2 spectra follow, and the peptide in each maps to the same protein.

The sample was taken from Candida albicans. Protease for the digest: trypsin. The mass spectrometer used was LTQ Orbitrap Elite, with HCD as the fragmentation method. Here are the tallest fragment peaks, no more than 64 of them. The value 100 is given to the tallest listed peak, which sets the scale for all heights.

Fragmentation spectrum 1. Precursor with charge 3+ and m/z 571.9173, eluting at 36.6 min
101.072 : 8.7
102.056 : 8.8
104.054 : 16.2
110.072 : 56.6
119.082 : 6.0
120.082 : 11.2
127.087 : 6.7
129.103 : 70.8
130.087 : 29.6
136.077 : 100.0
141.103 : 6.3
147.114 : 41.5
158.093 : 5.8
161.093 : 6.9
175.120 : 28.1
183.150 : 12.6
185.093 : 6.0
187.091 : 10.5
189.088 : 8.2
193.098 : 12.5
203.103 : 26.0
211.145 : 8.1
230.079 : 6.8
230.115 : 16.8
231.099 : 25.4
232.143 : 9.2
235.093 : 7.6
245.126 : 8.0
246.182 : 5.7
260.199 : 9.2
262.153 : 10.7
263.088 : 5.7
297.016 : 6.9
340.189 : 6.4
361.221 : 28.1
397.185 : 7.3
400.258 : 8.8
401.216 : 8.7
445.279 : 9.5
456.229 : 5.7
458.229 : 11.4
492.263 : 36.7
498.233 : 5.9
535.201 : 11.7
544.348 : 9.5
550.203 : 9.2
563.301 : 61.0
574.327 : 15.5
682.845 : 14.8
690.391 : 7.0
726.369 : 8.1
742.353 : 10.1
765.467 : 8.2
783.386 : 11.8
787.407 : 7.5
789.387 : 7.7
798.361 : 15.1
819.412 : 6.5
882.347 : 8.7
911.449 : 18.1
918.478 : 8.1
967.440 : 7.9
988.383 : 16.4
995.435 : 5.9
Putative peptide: TSAHTC(+57.02)TGDGYAMVSR
Assignment confidence: 0.99
Peak assignments: 104.054 is immonium M; 110.072 is immonium H; 136.077 is immonium Y; 158.093 is y1-NH3; 161.093 is a2; 175.120 is y1; 189.088 is b2; 230.079 is int(GDG); 245.126 is y2-NH3; 262.153 is y2; 361.221 is y3; 397.185 is b4; 492.263 is y4; 498.233 is b5; 563.301 is y5; 726.369 is y6; 783.386 is y7; 988.383 is b10

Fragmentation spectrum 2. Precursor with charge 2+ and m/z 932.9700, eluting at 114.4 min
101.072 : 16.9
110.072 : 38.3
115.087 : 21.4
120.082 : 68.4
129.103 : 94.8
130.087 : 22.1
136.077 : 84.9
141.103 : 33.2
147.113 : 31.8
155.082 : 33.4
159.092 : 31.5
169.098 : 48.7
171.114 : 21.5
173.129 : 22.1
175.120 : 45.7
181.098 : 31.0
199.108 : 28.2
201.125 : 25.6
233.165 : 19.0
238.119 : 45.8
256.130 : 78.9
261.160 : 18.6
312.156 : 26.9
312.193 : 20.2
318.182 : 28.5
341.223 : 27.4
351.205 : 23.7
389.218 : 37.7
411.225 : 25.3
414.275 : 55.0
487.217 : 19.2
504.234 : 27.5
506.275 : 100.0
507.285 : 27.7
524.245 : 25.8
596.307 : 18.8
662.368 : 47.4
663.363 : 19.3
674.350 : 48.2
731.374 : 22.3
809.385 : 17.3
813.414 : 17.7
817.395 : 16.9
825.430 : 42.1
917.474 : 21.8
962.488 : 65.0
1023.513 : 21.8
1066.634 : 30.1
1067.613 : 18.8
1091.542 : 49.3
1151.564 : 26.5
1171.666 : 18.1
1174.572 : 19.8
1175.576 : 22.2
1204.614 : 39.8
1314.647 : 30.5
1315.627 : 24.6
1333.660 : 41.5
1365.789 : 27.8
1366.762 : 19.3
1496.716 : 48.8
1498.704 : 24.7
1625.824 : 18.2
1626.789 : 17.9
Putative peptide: PASIYELEHYGVPFSR
Assignment confidence: 0.99
Peak assignments: 110.072 is immonium H; 120.082 is immonium F; 136.077 is immonium Y; 141.103 is a2; 169.098 is b2; 173.129 is int(SI-CO); 175.120 is y1; 201.125 is int(SI); 238.119 is b3-H2O; 256.130 is b3; 351.205 is b4-H2O; 506.275 is y4; 662.368 is y6; 825.430 is y7; 962.488 is y8; 1091.542 is y9; 1204.614 is y10; 1333.660 is y11; 1496.716 is y12

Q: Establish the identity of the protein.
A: Succinate dehydrogenase [ubiquinone] flavoprotein subunit, mitochondrial (SDH12, Q5A1E8).

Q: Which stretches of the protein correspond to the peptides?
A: PASIYELEHYGVPFSR (140-155), TSAHTCTGDGYAMVSR (260-275).

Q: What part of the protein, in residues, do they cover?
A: 32 of 641 residues (5%).